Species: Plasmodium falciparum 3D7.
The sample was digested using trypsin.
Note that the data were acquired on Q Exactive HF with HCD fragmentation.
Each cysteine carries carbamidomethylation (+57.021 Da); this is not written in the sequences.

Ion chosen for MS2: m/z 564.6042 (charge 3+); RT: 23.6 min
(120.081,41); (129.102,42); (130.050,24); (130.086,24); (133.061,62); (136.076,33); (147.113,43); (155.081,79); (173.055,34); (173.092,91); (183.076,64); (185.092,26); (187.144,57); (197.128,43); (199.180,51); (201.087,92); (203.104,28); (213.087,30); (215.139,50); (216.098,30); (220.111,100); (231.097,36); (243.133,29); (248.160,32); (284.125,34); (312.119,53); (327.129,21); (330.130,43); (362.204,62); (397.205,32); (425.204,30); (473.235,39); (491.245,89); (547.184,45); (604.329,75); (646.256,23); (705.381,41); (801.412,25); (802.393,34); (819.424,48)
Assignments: {"y1": 147.113, "y2": 248.160, "y3": 362.204, "y4": 491.245, "y5": 604.329, "y6": 705.381, "y7": 819.424, "b2": 201.087, "b3": 330.130, "y1-H2O": 129.102, "y1-NH3": 130.086, "y4-H2O": 473.235, "y7-H2O": 801.412, "y7-NH3": 802.393, "b2-H2O": 183.076, "b3-H2O": 312.119, "b4-H2O": 425.204, "a2": 173.092, "int(TL-CO)": 187.144, "int(TL-H2O)": 197.128, "int(ET-CO)": 203.104, "int(ET-H2O)": 213.087, "int(TL)": 215.139, "int(NT)": 216.098, "int(ET)": 231.097, "int(EI)": 243.133}
Top candidate: EAEIAETENTLENTK
Estimated probability: 99%
Formula: C69H114N18O31
Theoretical neutral mass: 1690.7897 Da
Precursor mass error: +0.6 ppm
Explained intensity: 67%
Protein's organism: Plasmodium falciparum
Observed mass: 1690.791 Da